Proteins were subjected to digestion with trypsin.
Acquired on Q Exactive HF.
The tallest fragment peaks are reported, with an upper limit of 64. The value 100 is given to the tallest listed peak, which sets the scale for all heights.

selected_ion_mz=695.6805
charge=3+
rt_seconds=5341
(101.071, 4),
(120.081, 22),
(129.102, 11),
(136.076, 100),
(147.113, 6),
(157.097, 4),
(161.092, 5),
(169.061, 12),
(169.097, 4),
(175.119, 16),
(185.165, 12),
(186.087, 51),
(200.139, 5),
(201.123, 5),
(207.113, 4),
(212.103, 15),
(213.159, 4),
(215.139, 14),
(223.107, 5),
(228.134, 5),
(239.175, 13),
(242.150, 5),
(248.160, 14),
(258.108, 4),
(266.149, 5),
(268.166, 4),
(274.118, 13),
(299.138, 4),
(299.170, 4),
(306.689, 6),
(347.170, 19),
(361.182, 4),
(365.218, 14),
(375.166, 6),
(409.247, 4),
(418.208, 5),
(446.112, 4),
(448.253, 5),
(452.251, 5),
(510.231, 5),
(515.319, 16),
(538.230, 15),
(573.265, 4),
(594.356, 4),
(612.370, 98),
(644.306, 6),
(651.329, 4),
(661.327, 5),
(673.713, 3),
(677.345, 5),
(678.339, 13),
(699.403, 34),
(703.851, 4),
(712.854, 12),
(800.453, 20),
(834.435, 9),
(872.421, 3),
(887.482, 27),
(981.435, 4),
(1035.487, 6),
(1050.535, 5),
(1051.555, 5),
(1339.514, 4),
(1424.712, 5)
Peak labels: imm. Y at 136.08, y6 at 612.37, b2 at 186.09, y7 at 699.40, y9 at 887.48, imm. F at 120.08, y8 at 800.45, y5 at 515.32, internal PGG at 212.10, internal PGGYY at 538.23, internal PPAV at 365.22, y2 at 248.16, y14 2+ at 712.85, b2-NH3 at 169.06, y1-H2O at 129.10, y6 2+ at 306.69, b11 at 1035.49, b7-NH3 at 644.31, internal PGGY at 375.17, y1 at 147.11, y14 at 1424.71, internal PPA at 266.15, b7 at 661.33, internal NI-CO at 200.14, internal NI at 228.13, y10 at 1050.54, y4-NH3 2+ at 201.12, b6-NH3 at 573.27, internal PAV at 268.17, b3 at 299.17, internal AP at 169.10, y6-H2O at 594.36, y14-H2O 2+ at 703.85, b10 at 872.42
Interpretation: ANIGSFAPGGYYSTSPPAVTK
Estimated probability: 99%
Theoretical neutral mass: 2084.0215 Da
Bonds covered: 12 of 20
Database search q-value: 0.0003